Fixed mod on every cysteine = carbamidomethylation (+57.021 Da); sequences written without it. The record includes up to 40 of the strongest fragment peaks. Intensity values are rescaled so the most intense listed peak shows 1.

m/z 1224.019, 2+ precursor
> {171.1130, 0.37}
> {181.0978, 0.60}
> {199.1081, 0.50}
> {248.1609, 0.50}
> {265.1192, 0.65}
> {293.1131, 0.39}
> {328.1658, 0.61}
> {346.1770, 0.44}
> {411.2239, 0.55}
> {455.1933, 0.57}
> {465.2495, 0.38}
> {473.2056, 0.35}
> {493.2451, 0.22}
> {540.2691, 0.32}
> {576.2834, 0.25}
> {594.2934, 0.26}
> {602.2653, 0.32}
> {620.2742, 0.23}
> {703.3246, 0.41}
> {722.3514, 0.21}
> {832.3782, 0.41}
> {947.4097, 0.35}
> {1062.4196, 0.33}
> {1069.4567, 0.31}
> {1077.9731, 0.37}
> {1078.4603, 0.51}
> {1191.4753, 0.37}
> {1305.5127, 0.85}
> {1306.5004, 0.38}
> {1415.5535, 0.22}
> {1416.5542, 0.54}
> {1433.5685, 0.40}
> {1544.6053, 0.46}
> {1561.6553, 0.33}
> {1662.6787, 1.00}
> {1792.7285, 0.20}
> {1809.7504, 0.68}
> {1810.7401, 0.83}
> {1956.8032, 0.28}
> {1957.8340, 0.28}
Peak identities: 248.1609 (y2), 411.2239 (y3), 540.2691 (y4), 703.3246 (y5), 832.3782 (y6), 947.4097 (y7), 1062.4196 (y8), 1191.4753 (y9), 1305.5127 (y10), 1433.5685 (y11), 1561.6553 (y12), 1662.6787 (y13), 1809.7504 (y14), 1956.8032 (y15), 1077.9731 (y17^2), 293.1131 (b2), 1415.5535 (y11-H2O), 1416.5542 (y11-NH3), 1544.6053 (y12-NH3), 1792.7285 (y14-NH3), 1069.4567 (y17-NH3^2), 473.2056 (b4-H2O), 620.2742 (b5-H2O), 265.1192 (a2), 171.1130 (int. PT-CO), 181.0978 (int. PT-H2O), 199.1081 (int. PT), 328.1658 (int. PTF-H2O), 346.1770 (int. PTF), 493.2451 (int. PTFF), 594.2934 (int. PTFFT), 722.3514 (int. PTFFTQ), 1810.7401 (y14 13C)
Top candidate: EYPTFFTQQNEDDEYEYTK (confidence 0.99)
Modified residues: none | Chemical formula: C110H147N23O41 | Theoretical neutral mass: 2446.0125 Da | Backbone bonds with an ion: 15 of 18 | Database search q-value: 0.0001 | Measured neutral mass: 2446.023 Da | Stretches of unproven order: E1-Y2, P3-T4, T18-K19

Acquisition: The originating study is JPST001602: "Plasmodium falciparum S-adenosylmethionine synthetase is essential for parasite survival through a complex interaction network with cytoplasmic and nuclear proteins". Experimental condition: organism: Plasmodium falciparum; strain: NF54; extract: streptavidin pull-down of biotinylated proteins; method: nanoLC-MS/MS Orbitrap Exploris 480 DDA positive mode. Enzyme used for proteolysis: trypsin. Tandem mass spectra were obtained by HCD.